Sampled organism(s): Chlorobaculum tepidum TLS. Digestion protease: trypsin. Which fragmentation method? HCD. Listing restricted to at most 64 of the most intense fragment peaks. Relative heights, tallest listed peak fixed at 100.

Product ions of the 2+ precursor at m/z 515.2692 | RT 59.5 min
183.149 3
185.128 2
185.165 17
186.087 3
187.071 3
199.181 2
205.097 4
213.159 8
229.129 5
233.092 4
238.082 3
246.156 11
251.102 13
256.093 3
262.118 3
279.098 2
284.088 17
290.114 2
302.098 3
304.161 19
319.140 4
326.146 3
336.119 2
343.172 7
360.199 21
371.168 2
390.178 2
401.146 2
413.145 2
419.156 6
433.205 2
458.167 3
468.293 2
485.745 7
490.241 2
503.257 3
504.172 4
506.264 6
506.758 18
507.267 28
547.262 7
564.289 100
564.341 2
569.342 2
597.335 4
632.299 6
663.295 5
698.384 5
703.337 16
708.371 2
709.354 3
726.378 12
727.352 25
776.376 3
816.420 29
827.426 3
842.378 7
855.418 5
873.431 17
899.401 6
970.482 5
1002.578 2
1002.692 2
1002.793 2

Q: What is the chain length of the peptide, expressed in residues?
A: The peptide is 8 residues long.

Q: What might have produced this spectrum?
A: RPITEEER
Reliability: 0.99

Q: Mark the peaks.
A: y2 = 304.161, y3 = 433.205, b4 = 468.293, prec-H2O^2+ = 506.264, prec-NH3^2+ = 506.758, a5 = 569.342, b5 = 597.335, y5 = 663.295, a6 = 698.384, b6-H2O = 708.371, b6-NH3 = 709.354, b6 = 726.378, y6 = 776.376, a7 = 827.426, b7 = 855.418, y7 = 873.431

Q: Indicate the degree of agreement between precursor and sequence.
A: Error -1.2 ppm vs. calculated m/z 515.2698.

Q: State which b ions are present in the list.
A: b4, b5, b6 and b7.

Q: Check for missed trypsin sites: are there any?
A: The peptide contains none.